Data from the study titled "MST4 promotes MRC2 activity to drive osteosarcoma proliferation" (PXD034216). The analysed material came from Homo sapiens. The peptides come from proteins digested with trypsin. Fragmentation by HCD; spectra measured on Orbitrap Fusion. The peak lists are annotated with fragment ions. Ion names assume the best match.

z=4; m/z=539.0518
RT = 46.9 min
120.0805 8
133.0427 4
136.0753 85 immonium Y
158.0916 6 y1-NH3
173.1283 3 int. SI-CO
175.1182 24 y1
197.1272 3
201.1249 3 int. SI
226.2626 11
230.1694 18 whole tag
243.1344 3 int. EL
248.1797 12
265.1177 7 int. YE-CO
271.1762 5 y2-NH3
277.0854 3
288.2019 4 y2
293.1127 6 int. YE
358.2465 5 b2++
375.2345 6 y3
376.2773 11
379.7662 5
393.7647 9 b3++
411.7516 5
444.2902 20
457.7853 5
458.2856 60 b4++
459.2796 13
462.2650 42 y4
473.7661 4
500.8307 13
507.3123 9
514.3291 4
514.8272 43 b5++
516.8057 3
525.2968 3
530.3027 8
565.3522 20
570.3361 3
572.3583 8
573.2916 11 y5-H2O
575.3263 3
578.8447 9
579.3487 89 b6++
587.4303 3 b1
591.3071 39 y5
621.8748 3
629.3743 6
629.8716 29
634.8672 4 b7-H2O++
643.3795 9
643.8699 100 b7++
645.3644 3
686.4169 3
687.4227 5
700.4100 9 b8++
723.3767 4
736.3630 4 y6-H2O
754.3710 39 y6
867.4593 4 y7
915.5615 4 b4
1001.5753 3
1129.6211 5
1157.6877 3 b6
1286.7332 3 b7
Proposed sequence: [TMT6plex]-K[TMT6plex]QAELEEIYESSIR (confident, 99%)
Modifications: a TMT 6/10/11-plex tag on the N-terminus and a TMT 6/10/11-plex tag on K1; Molecular formula: C89[13C]8H159N21[15N]2O31; Calculated mass: 2152.1781 Da; Intensity explained: 71%; Cleavages seen: 13 of 13; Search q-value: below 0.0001; Taxon: Homo sapiens; Observed mass: 2152.178 Da; Residues whose order the peaks leave open: none